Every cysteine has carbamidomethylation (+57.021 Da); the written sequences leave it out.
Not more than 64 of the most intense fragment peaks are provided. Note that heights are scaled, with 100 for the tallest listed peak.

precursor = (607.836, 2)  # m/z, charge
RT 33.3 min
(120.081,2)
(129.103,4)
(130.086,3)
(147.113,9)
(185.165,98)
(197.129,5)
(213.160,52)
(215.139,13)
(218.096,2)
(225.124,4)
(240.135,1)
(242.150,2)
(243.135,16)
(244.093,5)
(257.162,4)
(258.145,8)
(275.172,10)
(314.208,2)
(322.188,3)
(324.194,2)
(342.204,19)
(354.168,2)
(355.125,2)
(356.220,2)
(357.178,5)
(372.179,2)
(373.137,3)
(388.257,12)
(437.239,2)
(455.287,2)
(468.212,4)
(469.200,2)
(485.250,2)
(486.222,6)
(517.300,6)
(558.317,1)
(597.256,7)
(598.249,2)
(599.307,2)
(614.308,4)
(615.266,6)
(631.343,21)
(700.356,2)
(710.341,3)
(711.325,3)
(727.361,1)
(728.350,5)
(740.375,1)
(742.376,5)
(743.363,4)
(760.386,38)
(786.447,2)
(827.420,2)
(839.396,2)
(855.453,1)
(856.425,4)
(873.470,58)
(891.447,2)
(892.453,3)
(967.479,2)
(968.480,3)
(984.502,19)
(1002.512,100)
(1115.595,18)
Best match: VLELENELQK
How sure: very strong, 99%
Alternatives: n/a
Protein match: Huntingtin-interacting protein 1 (HIP1, O00291) | Residues: 987-996 | Taxon: Homo sapiens | Order not shown by the fragments: none
Fragment ions:
m/z 129.10: y1-H2O
m/z 130.09: y1-NH3
m/z 147.11: y1
m/z 185.17: a2
m/z 213.16: b2
m/z 215.14: int(LE-CO)
m/z 225.12: int(LE-H2O)
m/z 242.15: int(LQ)
m/z 243.14: int(LE)
m/z 244.09: int(EN)
m/z 257.16: y2-H2O
m/z 258.15: y2-NH3
m/z 275.17: y2
m/z 314.21: a3
m/z 324.19: b3-H2O
m/z 342.20: b3
m/z 355.13: int(ENE-H2O)
m/z 356.22: int(LEL)
m/z 357.18: int(LEN)
m/z 372.18: y6-NH3^2+
m/z 373.14: int(ENE)
m/z 388.26: y3
m/z 437.24: y7^2+
m/z 455.29: b4
m/z 486.22: int(ELEN)
m/z 517.30: y4
m/z 631.34: y5
m/z 742.38: y6-H2O
m/z 743.36: y6-NH3
m/z 760.39: y6
m/z 827.42: b7
m/z 855.45: y7-H2O
m/z 873.47: y7
m/z 984.50: y8-H2O
m/z 1002.51: y8
m/z 1115.60: y9

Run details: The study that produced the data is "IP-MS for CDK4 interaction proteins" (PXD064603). The specimen is from Homo sapiens. Experimental condition: strain: HEK-293T; material: cells; genotype: Flag-CDK4 overexpression; treatment: anti-Flag immunoprecipitation; time: 48 h after transfection; extract: Flag M2-agarose pull-down, SDS-PAGE. Protein digestion was performed with trypsin. Fragmentation was carried out by HCD, with Orbitrap Fusion Lumos as the instrument.